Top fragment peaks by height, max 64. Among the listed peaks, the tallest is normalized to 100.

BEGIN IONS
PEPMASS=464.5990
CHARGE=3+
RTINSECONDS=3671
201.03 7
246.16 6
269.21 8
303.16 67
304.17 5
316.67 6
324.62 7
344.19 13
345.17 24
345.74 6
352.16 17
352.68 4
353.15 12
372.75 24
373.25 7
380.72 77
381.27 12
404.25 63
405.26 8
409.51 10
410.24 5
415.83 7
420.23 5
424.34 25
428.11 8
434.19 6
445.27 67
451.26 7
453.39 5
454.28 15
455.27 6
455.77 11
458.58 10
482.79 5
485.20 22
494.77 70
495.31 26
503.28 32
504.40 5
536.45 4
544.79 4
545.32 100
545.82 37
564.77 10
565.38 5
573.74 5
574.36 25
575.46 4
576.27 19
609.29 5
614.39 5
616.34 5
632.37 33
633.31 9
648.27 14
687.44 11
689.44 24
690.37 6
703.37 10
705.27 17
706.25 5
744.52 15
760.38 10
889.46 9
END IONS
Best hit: (tmtpro)-AAEIAEVTGAR (very high, 99%)
PTMs: a TMTpro tag on the N-terminus; Chemical formula: C53[13C]7H103N15[15N]2O20; Backbone bonds with an ion: 7 of 10; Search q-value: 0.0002; Source protein: Histidine N-alpha-methyltransferase (egtD, A0A291QLZ0); Position in protein: 71-81; Order not shown by the fragments: A1-E3, A10-R11
What each peak is: b8++ = 545.32 | b5++ = 380.72 | b7++ = 494.77 | b6++ = 445.27 | y3 = 303.16 | y4 = 404.25 | y6 = 632.37 | y5 = 503.28 | b4 = 689.44 | b3 = 576.27 | y7++ = 352.16 | b9-H2O++ = 564.77 | y7 = 703.37 | b5 = 760.38 | precursor-H2O+++ = 458.58 | b6 = 889.46 | y6 iso1 = 633.31 | y4 iso1 = 405.26 | b4 iso1 = 690.37 | y6++ = 316.67 | y2 = 246.16 | y5 iso1 = 504.40 | b8-H2O++ = 536.45

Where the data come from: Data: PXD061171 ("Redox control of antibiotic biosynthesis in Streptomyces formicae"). The sample originates from Streptomyces formicae. Conditions of this sample: material: whole-cell biomass; medium: SFM agar; time: 5 days growth. Enzyme used for proteolysis: trypsin. Note that the data were acquired on Orbitrap Eclipse with CID fragmentation. MS2 resolution: low (0.5 m/z tolerance).